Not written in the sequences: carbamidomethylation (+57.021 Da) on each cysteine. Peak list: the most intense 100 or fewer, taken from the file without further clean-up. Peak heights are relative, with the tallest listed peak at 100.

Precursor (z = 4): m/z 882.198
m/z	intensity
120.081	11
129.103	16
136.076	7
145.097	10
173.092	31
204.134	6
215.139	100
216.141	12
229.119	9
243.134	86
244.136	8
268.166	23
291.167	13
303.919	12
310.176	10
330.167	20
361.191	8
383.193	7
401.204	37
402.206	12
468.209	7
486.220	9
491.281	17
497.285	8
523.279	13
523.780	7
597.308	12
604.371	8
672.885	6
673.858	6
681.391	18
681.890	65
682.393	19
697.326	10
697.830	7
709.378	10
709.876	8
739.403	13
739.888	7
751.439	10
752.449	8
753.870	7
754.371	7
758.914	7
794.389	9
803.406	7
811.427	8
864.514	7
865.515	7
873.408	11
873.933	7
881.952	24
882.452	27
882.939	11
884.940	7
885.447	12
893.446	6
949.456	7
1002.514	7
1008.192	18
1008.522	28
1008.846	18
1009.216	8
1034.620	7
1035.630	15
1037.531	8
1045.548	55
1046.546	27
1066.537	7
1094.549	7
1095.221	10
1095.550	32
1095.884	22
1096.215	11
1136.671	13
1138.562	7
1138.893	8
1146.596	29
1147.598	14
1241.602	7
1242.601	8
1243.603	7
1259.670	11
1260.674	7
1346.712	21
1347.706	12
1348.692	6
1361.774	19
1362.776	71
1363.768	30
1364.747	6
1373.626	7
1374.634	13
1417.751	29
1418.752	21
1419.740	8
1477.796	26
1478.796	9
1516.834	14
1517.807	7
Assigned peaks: 310.176 (y2), 597.308 (y4), 811.427 (y6), 1045.548 (y8), 523.279 (y8(2+)), 1146.596 (y9), 1259.670 (y10), 1346.712 (y11), 673.858 (y11(2+)), 1417.751 (y12), 709.378 (y12(2+)), 758.914 (y13(2+)), 1066.537 (y18(2+)), 885.447 (y23(3+)), 1008.192 (y27(3+)), 1095.221 (y30(3+)), 243.134 (b2), 330.167 (b3), 129.103 (y1-18), 486.220 (b5-18), 215.139 (a2), 136.076 (Imm-Y), 216.141 (a2+i), 244.136 (b2+i), 523.780 (y8(2+)+i), 709.876 (y12(2+)+i), 1008.522 (y27(3+)+i), 1046.546 (y8+i), 1095.550 (y30(3+)+i), 1095.884 (y30(3+)+2i), 1096.215 (y30(3+)+3i), 1147.598 (y9+i), 1260.674 (y10+i), 1347.706 (y11+i), 1418.752 (y12+i)
Potential peptides: {"IESSSPSLANGHTLDLNCLVASLTPHTITWYK": "90%"}
Chemical formula: C156H245N41O50S
Calculated mass: 3524.7610 Da
Cleavages seen: 14 of 31
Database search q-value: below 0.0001
Measured neutral mass: 3524.763 Da
Likely interfering peptide: ATIDPETGLLFLSLSKG (2+), giving 173.092 (b2), 204.134 (y2), 291.167 (y3), 401.204 (b4), 491.281 (y5), 604.371 (y6), 751.439 (y7), 864.514 (y8), 1034.620 (y10), 1361.774 (y13)

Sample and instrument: Sampled organism(s): Mus musculus. Sample conditions: genotype: wild type; health: healthy. Proteolysis was carried out with trypsin. The peptide ions were fragmented by HCD; the mass spectrometer was Q Exactive HF-X.